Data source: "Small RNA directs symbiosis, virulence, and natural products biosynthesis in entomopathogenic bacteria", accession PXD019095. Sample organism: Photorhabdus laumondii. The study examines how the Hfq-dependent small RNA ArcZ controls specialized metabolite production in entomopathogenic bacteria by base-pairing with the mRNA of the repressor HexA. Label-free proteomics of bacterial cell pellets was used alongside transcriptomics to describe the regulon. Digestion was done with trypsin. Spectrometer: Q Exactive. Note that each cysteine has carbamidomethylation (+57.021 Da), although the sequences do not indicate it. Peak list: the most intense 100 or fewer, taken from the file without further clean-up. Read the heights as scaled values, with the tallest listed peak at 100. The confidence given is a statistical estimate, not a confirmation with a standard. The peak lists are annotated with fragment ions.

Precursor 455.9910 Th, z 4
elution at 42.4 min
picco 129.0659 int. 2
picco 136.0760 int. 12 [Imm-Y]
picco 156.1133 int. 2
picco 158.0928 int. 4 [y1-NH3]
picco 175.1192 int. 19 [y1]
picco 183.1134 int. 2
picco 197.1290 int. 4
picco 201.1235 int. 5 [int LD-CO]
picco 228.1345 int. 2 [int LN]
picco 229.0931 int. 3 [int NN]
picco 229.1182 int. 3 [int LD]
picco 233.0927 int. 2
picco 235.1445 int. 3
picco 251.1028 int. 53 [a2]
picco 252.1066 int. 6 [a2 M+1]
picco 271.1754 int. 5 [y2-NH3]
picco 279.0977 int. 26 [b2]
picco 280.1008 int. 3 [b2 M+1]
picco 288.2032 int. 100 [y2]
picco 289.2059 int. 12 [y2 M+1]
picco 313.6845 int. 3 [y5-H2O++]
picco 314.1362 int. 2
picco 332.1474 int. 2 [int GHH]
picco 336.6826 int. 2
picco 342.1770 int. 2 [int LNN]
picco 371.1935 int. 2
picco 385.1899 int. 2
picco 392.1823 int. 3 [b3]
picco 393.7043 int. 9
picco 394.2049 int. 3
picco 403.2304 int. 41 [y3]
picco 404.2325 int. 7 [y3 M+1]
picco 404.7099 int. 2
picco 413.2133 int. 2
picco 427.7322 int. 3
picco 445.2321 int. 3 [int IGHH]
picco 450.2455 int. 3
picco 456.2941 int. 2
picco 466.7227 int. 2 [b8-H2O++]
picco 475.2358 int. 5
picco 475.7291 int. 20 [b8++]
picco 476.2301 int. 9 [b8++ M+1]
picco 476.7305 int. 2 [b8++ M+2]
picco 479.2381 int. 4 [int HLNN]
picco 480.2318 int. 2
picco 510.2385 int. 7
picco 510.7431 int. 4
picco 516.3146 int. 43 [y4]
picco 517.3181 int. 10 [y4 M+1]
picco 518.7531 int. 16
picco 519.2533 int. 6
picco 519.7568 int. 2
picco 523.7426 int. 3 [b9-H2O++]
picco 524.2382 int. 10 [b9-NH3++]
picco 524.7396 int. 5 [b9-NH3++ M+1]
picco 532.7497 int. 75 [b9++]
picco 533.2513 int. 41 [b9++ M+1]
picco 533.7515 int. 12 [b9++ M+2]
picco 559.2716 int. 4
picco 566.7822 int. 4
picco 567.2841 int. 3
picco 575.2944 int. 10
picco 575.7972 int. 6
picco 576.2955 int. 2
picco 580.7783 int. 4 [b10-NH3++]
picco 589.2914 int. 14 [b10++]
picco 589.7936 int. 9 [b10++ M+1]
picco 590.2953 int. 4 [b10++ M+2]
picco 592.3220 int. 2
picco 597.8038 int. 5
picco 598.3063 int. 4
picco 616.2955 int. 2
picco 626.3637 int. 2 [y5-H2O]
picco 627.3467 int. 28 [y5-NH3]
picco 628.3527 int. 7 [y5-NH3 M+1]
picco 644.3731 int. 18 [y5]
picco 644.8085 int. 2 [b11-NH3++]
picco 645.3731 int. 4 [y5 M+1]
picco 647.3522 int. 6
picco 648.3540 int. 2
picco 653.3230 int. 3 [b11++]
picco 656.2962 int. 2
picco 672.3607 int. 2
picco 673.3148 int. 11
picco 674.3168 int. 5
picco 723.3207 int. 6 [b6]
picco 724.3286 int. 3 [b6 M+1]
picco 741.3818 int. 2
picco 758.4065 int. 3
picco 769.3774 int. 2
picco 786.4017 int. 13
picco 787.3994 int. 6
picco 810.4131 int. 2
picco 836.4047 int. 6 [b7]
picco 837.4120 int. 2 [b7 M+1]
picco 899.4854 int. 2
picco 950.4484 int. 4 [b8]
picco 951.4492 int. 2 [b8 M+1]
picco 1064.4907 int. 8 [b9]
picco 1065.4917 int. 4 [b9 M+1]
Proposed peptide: DYIGHHLNNLQLDLR - 0.99
Modifications: none
Chemical formula: C80H125N25O24
Taxon: Photorhabdus laumondii
Measured neutral mass: 1819.935 Da
Residues whose order the peaks leave open: D1-Y2, G4-H6